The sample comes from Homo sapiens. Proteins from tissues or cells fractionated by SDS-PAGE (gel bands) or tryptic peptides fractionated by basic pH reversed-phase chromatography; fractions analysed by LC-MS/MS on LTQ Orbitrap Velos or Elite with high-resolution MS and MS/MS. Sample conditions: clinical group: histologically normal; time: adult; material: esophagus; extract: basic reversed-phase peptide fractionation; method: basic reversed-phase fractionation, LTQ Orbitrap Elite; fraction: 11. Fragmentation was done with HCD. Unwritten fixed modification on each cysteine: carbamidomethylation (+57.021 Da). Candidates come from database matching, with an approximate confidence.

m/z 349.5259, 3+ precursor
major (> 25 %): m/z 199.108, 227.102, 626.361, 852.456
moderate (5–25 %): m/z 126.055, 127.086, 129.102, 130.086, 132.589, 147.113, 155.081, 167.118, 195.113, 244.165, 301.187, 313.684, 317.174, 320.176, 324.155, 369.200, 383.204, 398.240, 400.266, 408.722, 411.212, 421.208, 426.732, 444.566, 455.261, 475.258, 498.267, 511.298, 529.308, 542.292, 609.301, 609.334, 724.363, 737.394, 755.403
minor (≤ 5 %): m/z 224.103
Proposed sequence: PPPEPERPK (very high, 99%)
Mass error: +0.2 ppm; Protein: Myosin light chain 3 (MYL3, P08590); Residues: 25-33; Protein's organism: Homo sapiens; Precursor neutral mass: 1045.556 Da; Stretches of unproven order: none
What each peak is: y1 147.113; y2 244.165; y3 400.266; y4 529.308; y5 626.361; y5++ 313.684; y6 755.403; y7 852.456; y7++ 426.732; y8++ 475.258; y8+++ 317.174; b2 195.113; b4 421.208; y1-H2O 129.102; y1-NH3 130.086; y4-H2O 511.298; y5-NH3 609.334; y6-H2O 737.394; y6-H2O++ 369.200; a2 167.118; PE-CO internal 199.108; PE internal 227.102; PPE internal 324.155; PER internal 383.204; PEPER internal 609.301